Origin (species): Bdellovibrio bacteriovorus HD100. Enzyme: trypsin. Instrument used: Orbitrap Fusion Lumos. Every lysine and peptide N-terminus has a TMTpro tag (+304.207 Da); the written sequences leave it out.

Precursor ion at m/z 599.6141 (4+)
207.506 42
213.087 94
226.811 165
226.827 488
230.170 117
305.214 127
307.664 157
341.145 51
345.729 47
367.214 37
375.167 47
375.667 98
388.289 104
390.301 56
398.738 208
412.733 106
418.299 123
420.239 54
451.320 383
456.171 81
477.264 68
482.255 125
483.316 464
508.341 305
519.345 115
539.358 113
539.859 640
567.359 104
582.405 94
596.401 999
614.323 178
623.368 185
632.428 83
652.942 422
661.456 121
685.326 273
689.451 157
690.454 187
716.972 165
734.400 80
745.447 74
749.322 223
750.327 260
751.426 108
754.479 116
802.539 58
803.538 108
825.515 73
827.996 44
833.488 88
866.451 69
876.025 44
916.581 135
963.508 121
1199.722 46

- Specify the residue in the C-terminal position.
  Lysine (K).

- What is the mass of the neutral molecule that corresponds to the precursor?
  Neutral mass: 2394.427 Da; formula: (m/z − 1.00728) × 4.

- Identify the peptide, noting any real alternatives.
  {"IKDLILQPDQDGK": 0.99}

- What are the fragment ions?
  213.087 = internal PD, 305.214 = tag ion, 341.145 = internal QPD, 367.214 = y4-H2O++, 390.301 = a1, 418.299 = b1, 451.320 = y1, 456.171 = internal PDQD, 482.255 = y6++, 483.316 = b3++, 508.341 = y2, 539.859 = b4++, 596.401 = b5++, 623.368 = y3, 652.942 = b6++, 716.972 = b7++, 734.400 = y4-NH3, 751.426 = y4, 866.451 = y5, 963.508 = y6

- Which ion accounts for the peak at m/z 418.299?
  m/z 418.299 is b1: the first residue (I), charge 1+.

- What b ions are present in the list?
  b1, b3, b4, b5, b6 and b7.

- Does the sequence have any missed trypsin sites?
  1 in total, after K2.

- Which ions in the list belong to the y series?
  y1, y2, y3, y4, y5 and y6.